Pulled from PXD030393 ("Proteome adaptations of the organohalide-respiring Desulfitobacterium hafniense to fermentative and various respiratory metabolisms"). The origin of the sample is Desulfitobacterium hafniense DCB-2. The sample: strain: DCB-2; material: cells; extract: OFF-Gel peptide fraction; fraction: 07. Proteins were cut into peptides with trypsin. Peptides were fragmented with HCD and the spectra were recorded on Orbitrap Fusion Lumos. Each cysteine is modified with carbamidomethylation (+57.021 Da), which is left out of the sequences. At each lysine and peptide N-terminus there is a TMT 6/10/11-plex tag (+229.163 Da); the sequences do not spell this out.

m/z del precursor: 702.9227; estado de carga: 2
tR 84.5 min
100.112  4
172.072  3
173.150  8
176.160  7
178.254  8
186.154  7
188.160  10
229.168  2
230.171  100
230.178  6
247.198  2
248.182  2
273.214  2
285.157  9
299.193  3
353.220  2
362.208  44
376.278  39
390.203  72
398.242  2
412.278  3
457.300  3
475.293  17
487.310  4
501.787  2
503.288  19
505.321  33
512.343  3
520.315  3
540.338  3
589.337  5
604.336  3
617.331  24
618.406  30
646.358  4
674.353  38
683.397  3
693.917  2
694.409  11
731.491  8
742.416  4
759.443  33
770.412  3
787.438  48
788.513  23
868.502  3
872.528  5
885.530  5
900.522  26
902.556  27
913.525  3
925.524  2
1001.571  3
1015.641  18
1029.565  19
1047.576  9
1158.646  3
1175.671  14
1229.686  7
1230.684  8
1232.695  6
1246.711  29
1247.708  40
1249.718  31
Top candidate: CINGLIEK (99%)
Formula: C56[13C]8H111N13[15N]2O17S | Precursor error: +6.9 ppm | Explained intensity: 73% | Bond coverage: 7 of 7 | Protein match: Methyl-accepting chemotaxis sensory transducer (Dhaf_4430, B8FVN3) | Location: 627-634 | Measured neutral mass: 1403.831 Da
Assigned peaks: y1 at 376.278; y2 at 505.321; y3 at 618.406; y4 at 731.491; y5 at 788.513; y6 at 902.556; y7 at 1015.641; b1 at 390.203; b2 at 503.288; b3 at 617.331; b4 at 674.353; b5 at 787.438; b6 at 900.522; b7 at 1029.565; y2-H2O at 487.310; y6-NH3 at 885.530; b5-NH3 at 770.412; a1 at 362.208; a2 at 475.293; a3 at 589.337; a4 at 646.358; a5 at 759.443; a6 at 872.528; a7 at 1001.571; precursor-H2O(2+) at 693.917; precursor-NH3(2+) at 694.409; internal NG at 172.072; internal ING at 285.157; internal INGL at 398.242; tag ion at 230.171